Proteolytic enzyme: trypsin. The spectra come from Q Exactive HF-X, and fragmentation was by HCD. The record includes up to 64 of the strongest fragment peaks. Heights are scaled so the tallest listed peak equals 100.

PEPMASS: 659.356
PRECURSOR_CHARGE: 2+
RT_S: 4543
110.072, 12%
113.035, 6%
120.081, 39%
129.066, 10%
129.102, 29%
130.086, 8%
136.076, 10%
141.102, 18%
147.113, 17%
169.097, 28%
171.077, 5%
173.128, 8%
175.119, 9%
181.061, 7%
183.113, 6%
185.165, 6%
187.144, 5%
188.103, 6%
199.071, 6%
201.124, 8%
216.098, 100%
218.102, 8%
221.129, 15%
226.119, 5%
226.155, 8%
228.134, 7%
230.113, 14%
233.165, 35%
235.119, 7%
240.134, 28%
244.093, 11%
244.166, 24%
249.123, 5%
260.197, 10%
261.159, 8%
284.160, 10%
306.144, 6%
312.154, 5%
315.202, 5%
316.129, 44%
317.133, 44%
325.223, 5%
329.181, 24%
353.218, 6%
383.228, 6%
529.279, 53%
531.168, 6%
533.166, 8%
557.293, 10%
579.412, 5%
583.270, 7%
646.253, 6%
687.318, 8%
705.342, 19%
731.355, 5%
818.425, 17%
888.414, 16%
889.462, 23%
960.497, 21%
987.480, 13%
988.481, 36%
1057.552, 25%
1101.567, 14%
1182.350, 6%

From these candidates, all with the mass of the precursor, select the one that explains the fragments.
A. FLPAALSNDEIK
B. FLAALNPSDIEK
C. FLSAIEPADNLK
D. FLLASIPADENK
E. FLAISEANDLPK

Best fit: A

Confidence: confident
Fragment annotation:
147.113,y1
260.197,y2
705.342,y6
818.425,y7
889.462,y8
960.497,y9
1057.552,y10
529.279,y10^2+
261.159,b2
129.102,y1-H2O
130.086,y1-NH3
233.165,a2
240.134,int. PAA
353.218,int. LPAA
120.081,imm(F)